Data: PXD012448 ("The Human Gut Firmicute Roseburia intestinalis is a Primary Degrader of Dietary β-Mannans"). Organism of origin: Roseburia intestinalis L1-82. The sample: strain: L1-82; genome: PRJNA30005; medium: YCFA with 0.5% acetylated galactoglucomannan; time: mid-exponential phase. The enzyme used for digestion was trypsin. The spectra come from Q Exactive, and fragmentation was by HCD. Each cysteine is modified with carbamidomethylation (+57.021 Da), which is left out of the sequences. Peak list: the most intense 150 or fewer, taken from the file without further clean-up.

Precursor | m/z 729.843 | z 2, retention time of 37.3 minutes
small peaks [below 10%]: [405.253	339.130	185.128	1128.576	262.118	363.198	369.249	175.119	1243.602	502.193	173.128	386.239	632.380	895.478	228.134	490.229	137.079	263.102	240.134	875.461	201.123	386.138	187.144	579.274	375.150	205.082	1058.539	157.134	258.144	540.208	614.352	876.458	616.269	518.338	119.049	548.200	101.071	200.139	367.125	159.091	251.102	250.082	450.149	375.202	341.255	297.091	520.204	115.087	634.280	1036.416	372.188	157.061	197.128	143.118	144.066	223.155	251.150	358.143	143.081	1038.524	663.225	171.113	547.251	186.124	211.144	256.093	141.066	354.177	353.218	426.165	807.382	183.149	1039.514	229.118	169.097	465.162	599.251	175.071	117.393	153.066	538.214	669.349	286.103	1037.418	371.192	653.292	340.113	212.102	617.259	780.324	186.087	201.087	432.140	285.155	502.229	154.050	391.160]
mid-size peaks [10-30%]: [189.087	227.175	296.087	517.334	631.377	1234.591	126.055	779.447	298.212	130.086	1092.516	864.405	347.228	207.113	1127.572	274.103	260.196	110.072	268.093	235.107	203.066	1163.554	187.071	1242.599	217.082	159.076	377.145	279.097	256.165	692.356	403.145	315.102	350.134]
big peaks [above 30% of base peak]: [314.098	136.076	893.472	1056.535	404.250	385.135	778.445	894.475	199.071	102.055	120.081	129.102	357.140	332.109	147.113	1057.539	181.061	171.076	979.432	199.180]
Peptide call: ESDAYDFNLGSIK
How sure: very strong
Formula: C64H95N15O24
Calculated mass: 1457.6674 Da
Matched intensity: 68%
Observed mass: 1457.671 Da
Stretches of unproven order: E1-S2
Explained peaks: 102.055 (a1) | 120.081 (immonium F) | 129.102 (y1-H2O) | 130.086 (y1-NH3) | 136.076 (immonium Y) | 137.079 (immonium Y M+1) | 143.118 (internal LG-CO) | 147.113 (y1) | 159.076 (internal DA-CO) | 171.113 (internal LG) | 173.128 (internal SI-CO) | 175.071 (internal SD-CO) | 187.071 (internal DA) | 189.087 (a2) | 199.071 (b2-H2O) | 200.139 (internal NL-CO) | 201.123 (internal SI) | 203.066 (internal SD) | 207.113 (internal AY-CO) | 217.082 (b2) | 228.134 (internal NL) | 235.107 (internal AY) | 240.134 (internal LGS-H2O) | 251.102 (internal YD-CO) | 256.093 (internal SDA-H2O) | 258.144 (internal LGS) | 260.196 (y2) | 262.118 (internal FN) | 263.102 (internal DF) | 274.103 (internal SDA) | 279.097 (internal YD) | 285.155 (internal NLG) | 314.098 (b3-H2O) | 315.102 (b3-H2O M+1) | 332.109 (b3) | 347.228 (y3) | 350.134 (internal DAY) | 372.188 (internal NLGS) | 375.150 (a4) | 375.202 (internal FNL) | 377.145 (internal DFN) | 385.135 (b4-H2O) | 386.138 (b4-H2O M+1) | 386.239 (y4-H2O) | 403.145 (b4) | 404.250 (y4) | 405.253 (y4 M+1) | 426.165 (internal YDF) | 465.162 (internal DAYD) | 490.229 (internal DFNL) | 517.334 (y5) | 518.338 (y5 M+1) | 540.208 (internal YDFN) | 548.200 (b5-H2O) | 614.352 (y6-NH3) | 631.377 (y6) | 632.380 (y6 M+1) | 663.225 (b6-H2O) | 778.445 (y7) | 779.447 (y7 M+1) | 875.461 (y8-H2O) | 876.458 (y8-H2O M+1) | 893.472 (y8) | 894.475 (y8 M+1) | 895.478 (y8 M+2) | 1038.524 (y9-H2O) | 1039.514 (y9-NH3) | 1056.535 (y9) | 1057.539 (y9 M+1) | 1058.539 (y9 M+2) | 1127.572 (y10) | 1128.576 (y10 M+1) | 1242.599 (y11) | 1243.602 (y11 M+1)